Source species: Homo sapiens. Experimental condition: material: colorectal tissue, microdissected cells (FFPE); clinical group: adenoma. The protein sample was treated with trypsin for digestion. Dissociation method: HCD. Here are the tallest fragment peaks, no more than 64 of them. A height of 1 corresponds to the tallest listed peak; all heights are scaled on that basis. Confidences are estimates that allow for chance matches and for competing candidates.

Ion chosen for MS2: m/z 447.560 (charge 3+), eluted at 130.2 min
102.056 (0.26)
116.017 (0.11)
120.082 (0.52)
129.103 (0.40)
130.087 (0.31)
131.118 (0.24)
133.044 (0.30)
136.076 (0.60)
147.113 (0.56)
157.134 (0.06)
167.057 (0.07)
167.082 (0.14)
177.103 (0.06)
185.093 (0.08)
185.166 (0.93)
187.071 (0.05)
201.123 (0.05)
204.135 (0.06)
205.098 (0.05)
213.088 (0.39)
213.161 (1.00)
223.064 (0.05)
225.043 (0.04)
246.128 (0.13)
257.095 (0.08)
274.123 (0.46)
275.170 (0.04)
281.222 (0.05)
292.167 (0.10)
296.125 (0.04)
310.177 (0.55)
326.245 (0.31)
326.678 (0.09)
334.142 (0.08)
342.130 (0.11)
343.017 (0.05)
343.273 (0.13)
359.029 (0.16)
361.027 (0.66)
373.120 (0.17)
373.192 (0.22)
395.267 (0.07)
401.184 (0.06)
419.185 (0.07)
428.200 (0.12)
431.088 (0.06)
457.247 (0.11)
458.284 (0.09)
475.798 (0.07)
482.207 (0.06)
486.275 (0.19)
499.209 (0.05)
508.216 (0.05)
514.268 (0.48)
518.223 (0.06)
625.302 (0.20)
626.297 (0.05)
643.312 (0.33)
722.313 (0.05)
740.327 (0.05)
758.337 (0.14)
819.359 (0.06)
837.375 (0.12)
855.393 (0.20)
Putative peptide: LVIC[+57.0215]PDEGFYK, near certain, 99%
Elemental formula: C62H93N13O18S; Bonds covered: 9 of 10; Protein: NEDD8-conjugating enzyme Ubc12 (UBE2M, P61081); Protein's organism: Homo sapiens; Measured neutral mass: 1339.658 Da
Fragment ions:
102.056  immonium E
120.082  immonium F
129.103  y1-H2O
130.087  y1-NH3
133.044  immonium C(cam)
136.076  immonium Y
147.113  y1
177.103  int(GF-CO)
185.093  int(PD-CO)
185.166  a2
187.071  int(EG)
205.098  int(GF)
213.088  int(PD)
213.161  b2
246.128  int(IC[+57.0215]-CO)
274.123  int(IC[+57.0215])
292.167  y2-H2O
310.177  y2
326.245  b3
334.142  int(EGF)
342.130  int(PDE)
373.120  int(C[+57.0215]PD)
373.192  int(VIC[+57.0215])
428.200  y7(2+)
457.247  y3
458.284  a4
486.275  b4
499.209  y8-H2O(2+)
508.216  y8(2+)
514.268  y4
625.302  y5-H2O
643.312  y5
740.327  y6-H2O
758.337  y6
837.375  y7-H2O
855.393  y7